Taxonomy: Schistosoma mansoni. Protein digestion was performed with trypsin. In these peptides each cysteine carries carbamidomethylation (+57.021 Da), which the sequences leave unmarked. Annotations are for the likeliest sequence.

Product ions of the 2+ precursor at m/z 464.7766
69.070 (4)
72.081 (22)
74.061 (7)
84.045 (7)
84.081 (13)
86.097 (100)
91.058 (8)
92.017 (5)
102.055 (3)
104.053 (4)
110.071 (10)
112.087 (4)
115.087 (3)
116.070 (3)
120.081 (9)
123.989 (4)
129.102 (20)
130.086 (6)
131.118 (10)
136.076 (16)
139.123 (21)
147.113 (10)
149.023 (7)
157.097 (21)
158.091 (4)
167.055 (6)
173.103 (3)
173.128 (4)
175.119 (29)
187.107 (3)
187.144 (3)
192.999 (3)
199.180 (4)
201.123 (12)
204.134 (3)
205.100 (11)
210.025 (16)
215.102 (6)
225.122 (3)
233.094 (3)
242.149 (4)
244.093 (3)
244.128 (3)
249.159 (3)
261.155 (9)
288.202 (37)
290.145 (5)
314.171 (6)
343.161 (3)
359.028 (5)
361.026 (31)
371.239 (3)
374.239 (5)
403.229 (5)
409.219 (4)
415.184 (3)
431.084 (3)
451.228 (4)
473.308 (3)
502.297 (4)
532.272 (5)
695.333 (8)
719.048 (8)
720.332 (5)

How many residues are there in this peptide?
Residue count: 8.

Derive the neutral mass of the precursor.
Take the m/z, subtract 1.00728, multiply what remains by 2, and you get 927.539 Da.

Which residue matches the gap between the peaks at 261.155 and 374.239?
The residue mass of leucine or isoleucine (L/I) is 113.084, which matches the gap of 113.084.

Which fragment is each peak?
* 147.11 = y1 +K
* 261.16 = y2 +N
* 374.24 = y3 +L
* 473.31 = y4 +V
* 242.15 = b2 +IQ
* 129.10 = y1-H2O
* 130.09 = y1-NH3
* 244.13 = y2-NH3
* 225.12 = b2-NH3
* 314.17 = internal DVV
* 343.16 = internal QDV
* 72.08 = immonium V
* 84.05 = immonium Q-NH3
* 84.08 = immonium K-NH3
* 86.10 = immonium L/I

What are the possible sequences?
IQDVVLNK - very likely